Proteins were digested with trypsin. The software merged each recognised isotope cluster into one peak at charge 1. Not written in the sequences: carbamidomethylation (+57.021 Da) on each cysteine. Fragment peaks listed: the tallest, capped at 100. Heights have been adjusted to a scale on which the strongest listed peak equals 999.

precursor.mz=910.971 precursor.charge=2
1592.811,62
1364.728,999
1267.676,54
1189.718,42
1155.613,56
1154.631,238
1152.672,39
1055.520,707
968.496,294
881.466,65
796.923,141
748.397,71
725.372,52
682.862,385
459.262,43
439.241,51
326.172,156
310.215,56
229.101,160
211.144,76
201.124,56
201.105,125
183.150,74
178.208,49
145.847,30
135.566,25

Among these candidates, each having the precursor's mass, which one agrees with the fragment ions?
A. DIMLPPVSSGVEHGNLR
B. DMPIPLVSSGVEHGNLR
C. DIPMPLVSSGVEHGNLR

DIPMPLVSSGVEHGNLR, candidate C.

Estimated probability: 99%
Identified fragments:
* 183.150 = internal IP-CO
* 201.105 = internal PM-CO
* 201.124 = a2
* 211.144 = internal IP
* 229.101 = internal PM
* 310.215 = internal PLV
* 326.172 = b3
* 439.241 = internal IPMP
* 459.262 = y4
* 682.862 = y13(2+)
* 725.372 = y6
* 748.397 = y14(2+)
* 796.923 = y15(2+)
* 881.466 = y8
* 968.496 = y9
* 1055.520 = y10
* 1267.676 = y12
* 1364.728 = y13
* 1592.811 = y15